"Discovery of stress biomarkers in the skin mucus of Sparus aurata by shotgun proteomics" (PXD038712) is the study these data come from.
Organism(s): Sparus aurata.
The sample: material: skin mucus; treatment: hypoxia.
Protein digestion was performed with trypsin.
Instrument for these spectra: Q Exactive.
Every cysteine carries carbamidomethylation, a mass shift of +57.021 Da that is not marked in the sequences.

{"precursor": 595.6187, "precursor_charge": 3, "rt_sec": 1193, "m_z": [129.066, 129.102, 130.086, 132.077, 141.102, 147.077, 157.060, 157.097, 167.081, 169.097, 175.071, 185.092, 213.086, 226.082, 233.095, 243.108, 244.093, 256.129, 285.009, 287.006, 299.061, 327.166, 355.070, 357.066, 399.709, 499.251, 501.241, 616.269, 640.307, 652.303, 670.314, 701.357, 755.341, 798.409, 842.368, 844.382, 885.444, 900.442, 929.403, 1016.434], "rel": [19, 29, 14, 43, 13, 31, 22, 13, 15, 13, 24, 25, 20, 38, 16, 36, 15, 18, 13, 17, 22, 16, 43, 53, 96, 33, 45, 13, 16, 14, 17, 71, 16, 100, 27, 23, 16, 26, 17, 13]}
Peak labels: y1-H2O = 129.102; y1-NH3 = 130.086; b2-NH3 = 226.082; b2 = 243.108; internal-PSA = 256.129; internal-PSAA = 327.166; y8++ = 399.709; b7-H2O = 652.303; b7 = 670.314; y7 = 701.357; y8 = 798.409; y9 = 885.444
Best match: NQPSAATETSPPSGQGQK (strong)
Modifications: none; Formula: C72H117N23O30; Calculated mass: 1783.8337 Da; Bond coverage: 5 of 17; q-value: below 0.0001; Species: Sparus aurata; Precursor neutral mass: 1783.834 Da